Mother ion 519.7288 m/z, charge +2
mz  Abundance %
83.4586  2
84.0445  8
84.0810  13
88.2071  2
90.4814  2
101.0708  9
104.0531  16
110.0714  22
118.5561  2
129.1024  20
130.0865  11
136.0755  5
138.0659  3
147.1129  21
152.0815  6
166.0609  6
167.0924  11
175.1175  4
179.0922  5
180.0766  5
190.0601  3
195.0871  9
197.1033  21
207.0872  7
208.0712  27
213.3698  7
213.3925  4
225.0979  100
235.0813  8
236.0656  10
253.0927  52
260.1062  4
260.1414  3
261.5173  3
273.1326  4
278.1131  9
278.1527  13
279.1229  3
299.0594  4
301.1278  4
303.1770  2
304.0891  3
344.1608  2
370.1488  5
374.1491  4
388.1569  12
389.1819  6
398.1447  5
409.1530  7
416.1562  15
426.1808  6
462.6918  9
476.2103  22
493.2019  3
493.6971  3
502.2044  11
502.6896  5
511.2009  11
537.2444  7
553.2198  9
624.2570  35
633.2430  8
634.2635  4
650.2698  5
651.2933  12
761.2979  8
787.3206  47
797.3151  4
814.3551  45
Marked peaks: y1 +K at 147.1129; y2 +M at 278.1527; y4 +MQ at 537.2444; y5 +N at 651.2933; y6 +Y at 814.3551; y7 2+ +H at 476.2103; b2 +SH at 225.0979; b3 +Y at 388.1569; b4 +N at 502.2044; b5 +M at 633.2430; b6 +Q at 761.2979; y1-H2O at 129.1024; y1-NH3 at 130.0865; y2-H2O at 260.1414; y3-NH3 at 389.1819; y5-NH3 at 634.2635; b2-H2O at 207.0872; b3-H2O at 370.1488; a2 at 197.1033; int(MQ) at 260.1062; int(HY-CO) at 273.1326; int(YN) at 278.1131; int(HY) at 301.1278; int(NMQ) at 374.1491; int(YNM) at 409.1530; Imm-Q-NH3 at 84.0445; Imm-K-NH3 at 84.0810; Imm-Q at 101.0708; Imm-M at 104.0531; Imm-H at 110.0714; Imm-Y at 136.0755
ID: SHYNMQMK
Match probability: 99%
Chemical formula: C43H67N13O13S2 | Error: +0.7 ppm | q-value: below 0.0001

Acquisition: Sample origin: Maribacter sp. MAR_2009_72. The sample: strain: MAR_2009_72 (DSM 29384); material: cells; medium: HaHa_100V with 0.3 g/L casamino acids; treatment: galactose; dose: 2 g/L; time: harvest at OD600 0.25. enzyme=trypsin. Instrument = Q Exactive HF; fragmentation = HCD.